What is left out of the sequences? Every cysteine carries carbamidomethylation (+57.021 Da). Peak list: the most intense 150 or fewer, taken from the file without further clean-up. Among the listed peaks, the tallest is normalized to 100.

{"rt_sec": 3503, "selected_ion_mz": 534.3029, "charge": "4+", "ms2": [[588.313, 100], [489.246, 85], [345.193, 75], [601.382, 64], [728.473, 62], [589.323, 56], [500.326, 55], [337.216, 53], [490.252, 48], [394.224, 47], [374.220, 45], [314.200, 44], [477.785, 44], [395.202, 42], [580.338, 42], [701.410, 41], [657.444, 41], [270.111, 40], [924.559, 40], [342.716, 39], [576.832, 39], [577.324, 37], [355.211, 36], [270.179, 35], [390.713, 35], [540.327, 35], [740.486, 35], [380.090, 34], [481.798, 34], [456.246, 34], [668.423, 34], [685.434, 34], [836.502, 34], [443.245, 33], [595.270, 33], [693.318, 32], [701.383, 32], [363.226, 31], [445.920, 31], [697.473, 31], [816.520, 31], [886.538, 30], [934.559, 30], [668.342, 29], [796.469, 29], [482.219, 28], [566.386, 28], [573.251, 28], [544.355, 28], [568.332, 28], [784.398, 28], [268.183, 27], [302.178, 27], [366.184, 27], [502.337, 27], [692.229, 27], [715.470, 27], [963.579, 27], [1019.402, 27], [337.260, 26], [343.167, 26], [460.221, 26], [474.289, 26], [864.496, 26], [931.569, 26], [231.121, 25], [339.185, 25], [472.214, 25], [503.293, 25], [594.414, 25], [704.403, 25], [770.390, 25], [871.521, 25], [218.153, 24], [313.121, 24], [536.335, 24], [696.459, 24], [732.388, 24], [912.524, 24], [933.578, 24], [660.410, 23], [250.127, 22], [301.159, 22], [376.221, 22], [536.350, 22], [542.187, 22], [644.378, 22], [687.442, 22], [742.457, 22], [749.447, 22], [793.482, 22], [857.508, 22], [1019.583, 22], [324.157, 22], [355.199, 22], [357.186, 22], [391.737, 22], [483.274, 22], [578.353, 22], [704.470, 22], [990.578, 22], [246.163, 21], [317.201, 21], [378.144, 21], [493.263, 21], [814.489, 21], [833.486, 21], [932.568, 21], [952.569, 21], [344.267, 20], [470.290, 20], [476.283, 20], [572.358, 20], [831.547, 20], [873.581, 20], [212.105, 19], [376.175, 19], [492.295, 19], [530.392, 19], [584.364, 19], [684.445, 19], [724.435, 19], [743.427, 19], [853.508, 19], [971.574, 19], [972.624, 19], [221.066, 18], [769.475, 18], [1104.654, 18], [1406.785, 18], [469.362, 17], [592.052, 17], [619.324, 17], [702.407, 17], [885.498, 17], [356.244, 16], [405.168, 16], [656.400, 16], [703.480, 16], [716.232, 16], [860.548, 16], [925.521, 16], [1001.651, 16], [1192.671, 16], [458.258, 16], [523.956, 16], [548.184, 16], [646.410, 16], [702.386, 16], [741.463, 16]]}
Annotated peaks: [(246.16, "y2"), (317.20, "a3"), (345.19, "b3"), (357.19, "y3-NH3"), (374.22, "y3"), (472.21, "y4-NH3"), (489.25, "y4"), (490.25, "y4 13C"), (493.26, "y9-NH3 2+"), (572.36, "b5"), (588.31, "y5"), (657.44, "a6"), (668.42, "b6-NH3"), (685.43, "b6"), (701.38, "y6"), (702.39, "y6 13C"), (796.47, "y7-H2O"), (814.49, "y7")]
Call: TSRKVLFTQAGMLLVDQAR (highly likely, 90%)
Molecular formula: C93H160N28O27S
Monoisotopic mass: 2133.1728 Da
Precursor error: +4.5 ppm
Explained intensity: 17%
Bond coverage: 9 of 18
Precursor neutral mass: 2133.182 Da
Order not shown by the fragments: T1-R3, K4-V5, F7-M12, A18-R19

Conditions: Proteins were cut into peptides with trypsin.